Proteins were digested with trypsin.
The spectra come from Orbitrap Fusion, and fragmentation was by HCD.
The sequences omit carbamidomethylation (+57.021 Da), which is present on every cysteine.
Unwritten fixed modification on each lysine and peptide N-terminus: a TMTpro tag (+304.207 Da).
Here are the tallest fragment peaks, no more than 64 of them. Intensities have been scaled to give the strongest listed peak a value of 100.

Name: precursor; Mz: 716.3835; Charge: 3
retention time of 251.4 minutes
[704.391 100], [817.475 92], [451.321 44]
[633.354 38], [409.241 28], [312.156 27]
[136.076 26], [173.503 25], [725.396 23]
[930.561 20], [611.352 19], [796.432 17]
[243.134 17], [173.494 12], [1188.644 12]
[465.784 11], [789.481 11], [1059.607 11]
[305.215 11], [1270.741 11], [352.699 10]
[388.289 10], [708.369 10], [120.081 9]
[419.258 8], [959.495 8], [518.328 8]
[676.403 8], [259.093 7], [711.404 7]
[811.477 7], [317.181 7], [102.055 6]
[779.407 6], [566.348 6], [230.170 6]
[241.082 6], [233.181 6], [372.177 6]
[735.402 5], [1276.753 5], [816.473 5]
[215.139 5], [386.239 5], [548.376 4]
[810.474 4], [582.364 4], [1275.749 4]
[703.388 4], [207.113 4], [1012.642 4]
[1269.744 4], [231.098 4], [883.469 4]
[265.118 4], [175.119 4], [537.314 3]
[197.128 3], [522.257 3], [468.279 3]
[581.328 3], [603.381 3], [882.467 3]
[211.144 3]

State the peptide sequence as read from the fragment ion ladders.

Precursor at m/z 716.3835 and 3+, hence neutral mass 2146.129 Da.

y ladder from the C-terminus, baseline water + proton = 19.018:
y1 451.321: +432.303 = K(+304.21)
y2 611.352: +160.031 = C(+57.02)
y3 725.396: +114.044 = N
y4 796.432: +71.036 = A
y5 959.495: +163.063 = Y
What is left from the last y ion to MH+: 1187.64 = an open gap

From a start of one proton (1.007), the b ions read from the N-terminal end:
b1 419.258: +418.251 = N with the terminal +304.21
b2 518.328: +99.070 = V
b3 633.354: +115.026 = D
b4 704.391: +71.037 = A
b5 817.475: +113.084 = L/I
b6 930.561: +113.086 = L/I
b7 1059.607: +129.046 = E
b8 1188.644: +129.037 = E

Sequence matched: NVDAILEEYANCK (theoretical mass 2146.123 Da). Telling L from I takes more than these masses.

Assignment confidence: high
Ion assignments:
mz,ion
102.06,imm E
136.08,imm Y
215.14,int LE-28
231.10,int EE-28
241.08,int EE-18
243.13,int LE
259.09,int EE
305.22,intact tag
372.18,int LEE
419.26,b1
451.32,y1
518.33,b2
611.35,y2
633.35,b3
704.39,b4
708.37,y3-17
725.40,y3
779.41,y4-17
789.48,a5
796.43,y4
817.48,b5
930.56,b6
959.50,y5
1059.61,b7
1188.64,b8